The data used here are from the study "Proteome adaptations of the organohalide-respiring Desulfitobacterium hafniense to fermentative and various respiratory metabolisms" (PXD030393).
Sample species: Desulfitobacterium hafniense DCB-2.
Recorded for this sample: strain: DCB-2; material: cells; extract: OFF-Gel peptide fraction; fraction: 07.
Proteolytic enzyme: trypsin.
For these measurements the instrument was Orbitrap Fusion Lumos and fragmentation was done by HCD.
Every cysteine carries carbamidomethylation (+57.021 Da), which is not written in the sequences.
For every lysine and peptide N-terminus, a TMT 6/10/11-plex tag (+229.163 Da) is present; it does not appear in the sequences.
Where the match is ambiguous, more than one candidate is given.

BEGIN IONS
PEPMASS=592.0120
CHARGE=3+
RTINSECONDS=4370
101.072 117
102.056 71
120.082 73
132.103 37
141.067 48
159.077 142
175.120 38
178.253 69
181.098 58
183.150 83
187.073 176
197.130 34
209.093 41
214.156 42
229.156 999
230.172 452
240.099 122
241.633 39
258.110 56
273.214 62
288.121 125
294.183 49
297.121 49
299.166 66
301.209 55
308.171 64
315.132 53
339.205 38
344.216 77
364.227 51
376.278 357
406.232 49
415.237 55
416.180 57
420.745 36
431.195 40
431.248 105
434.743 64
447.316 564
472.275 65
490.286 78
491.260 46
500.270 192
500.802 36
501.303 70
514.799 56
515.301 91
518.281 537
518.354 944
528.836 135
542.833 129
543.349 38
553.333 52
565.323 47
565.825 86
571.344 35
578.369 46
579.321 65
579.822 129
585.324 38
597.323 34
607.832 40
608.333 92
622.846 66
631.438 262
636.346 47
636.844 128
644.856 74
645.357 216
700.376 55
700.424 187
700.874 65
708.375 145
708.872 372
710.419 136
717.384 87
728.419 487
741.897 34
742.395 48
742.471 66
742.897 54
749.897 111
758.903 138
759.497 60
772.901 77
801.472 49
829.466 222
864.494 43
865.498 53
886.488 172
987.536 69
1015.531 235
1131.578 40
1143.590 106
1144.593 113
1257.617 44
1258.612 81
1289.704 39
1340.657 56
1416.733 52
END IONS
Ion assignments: 376.28 y1, 447.32 y2, 518.35 y3, 631.44 y4, 759.50 y5, 344.22 b1, 431.25 b2, 518.28 b3, 728.42 b5, 829.47 b6, 886.49 b7, 1015.53 b8, 1143.59 b9, 742.47 y5-NH3, 514.80 y8-H2O^2+, 515.30 y8-NH3^2+, 571.34 y9-H2O^2+, 500.27 b3-H2O, 597.32 b4-H2O, 490.29 a3, 700.42 a5, 801.47 a6, 987.54 a8, 288.12 internal TGE, 297.12 internal GEQ-H2O, 315.13 internal GEQ, 416.18 internal TGEQ, 101.07 immonium Q, 102.06 immonium E, 230.17 whole tag, 1144.59 b9 isotope
Putative peptide: NSSPITGEQIAAK
Assignment confidence: high
Modifications: only the fixed ones; Molecular formula: C71[13C]8H134N18[15N]2O25; Theoretical neutral mass: 1773.0038 Da; Error: +5.8 ppm; From protein: Helix-turn-helix type 11 domain protein (Dhaf_4253, B8FUI9); Protein positions: 16-28; Residues whose order the peaks leave open: P4-I5